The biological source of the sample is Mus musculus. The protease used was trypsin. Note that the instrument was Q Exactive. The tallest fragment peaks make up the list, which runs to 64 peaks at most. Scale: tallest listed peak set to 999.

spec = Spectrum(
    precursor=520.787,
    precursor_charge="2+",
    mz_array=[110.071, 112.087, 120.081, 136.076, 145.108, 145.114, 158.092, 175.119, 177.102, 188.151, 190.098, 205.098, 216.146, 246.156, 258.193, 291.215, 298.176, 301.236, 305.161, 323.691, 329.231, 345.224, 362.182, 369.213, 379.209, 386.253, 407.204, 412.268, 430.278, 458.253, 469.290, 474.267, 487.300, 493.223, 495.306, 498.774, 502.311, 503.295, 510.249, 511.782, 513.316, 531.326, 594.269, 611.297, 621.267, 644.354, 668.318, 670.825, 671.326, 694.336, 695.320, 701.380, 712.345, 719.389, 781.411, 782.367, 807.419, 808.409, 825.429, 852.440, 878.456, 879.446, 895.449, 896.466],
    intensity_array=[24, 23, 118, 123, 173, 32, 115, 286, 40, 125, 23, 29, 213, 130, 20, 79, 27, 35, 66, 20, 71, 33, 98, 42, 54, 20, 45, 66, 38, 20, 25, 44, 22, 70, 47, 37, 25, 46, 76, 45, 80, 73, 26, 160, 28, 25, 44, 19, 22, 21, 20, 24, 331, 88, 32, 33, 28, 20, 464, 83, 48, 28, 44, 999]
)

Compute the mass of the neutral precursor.
Take the m/z, subtract 1.00728, multiply what remains by 2, and you get 1039.559 Da.

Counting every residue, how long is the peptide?
8 residues long.

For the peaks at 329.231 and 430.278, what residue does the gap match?
Gap 101.047: threonine (T), residue mass 101.048.

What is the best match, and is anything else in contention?
[iTRAQ4plex]-ALTTMGFR (99%)

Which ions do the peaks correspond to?
825.429: y7, 712.345: y6, 175.119: y1, 216.146: b1, 145.108: intact tag, 611.297: y5, 188.151: a1, 120.081: imm. F, 158.092: y1-NH3, 362.182: y3-NH3, 719.389: b6, 513.316: b4-H2O, 510.249: y4, 531.326: b4, 329.231: b2, 493.223: y4-NH3, 412.268: b3-H2O, 305.161: y2-NH3, 379.209: y3, 511.782: precursor-H2O²⁺, 177.102: int GF-CO, 430.278: b3, 301.236: a2, 205.098: int GF, 807.419: y7-H2O, 594.269: y5-NH3, 644.354: b5-H2O, 701.380: b6-H2O, 112.087: imm. R-NH3, 694.336: y6-H2O, 695.320: y6-NH3, 808.409: y7-NH3

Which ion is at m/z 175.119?
The ion y1 gives the peak at m/z 175.119; it corresponds to the last residue (R), charge 1+.

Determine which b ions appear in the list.
b1, b2, b3, b4 and b6.

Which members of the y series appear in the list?
y1, y3, y4, y5, y6 and y7.